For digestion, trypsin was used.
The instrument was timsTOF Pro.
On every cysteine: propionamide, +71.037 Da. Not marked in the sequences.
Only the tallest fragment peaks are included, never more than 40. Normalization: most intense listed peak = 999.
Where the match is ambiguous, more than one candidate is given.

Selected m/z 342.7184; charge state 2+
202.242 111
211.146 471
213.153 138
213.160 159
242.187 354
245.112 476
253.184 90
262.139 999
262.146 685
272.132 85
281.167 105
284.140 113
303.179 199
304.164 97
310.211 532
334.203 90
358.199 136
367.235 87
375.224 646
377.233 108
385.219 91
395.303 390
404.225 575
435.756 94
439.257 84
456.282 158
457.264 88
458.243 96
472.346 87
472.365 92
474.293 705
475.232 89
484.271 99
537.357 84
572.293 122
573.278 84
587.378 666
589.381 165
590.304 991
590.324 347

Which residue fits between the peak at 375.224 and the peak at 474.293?
Gap 99.069: valine (V), residue mass 99.068.

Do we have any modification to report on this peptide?
No.

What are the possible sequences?
LPVGSLV
ID confidence: 0.90
Also possible: none

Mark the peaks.
- y(5), 474.293
- y(4), 375.224
- b(3), 310.211
- b(2), 211.146
- y(2)-H2O, 213.160
- y(5)-H2O, 456.282
- prec-NH3^2+, 334.203
- b(4), 367.235

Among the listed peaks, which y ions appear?
y4 and y5.

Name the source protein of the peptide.
Epiphycan (EPYC, Q99645), residues 316 to 322.

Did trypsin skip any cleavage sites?
The peptide contains none.

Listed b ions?
b2, b3 and b4.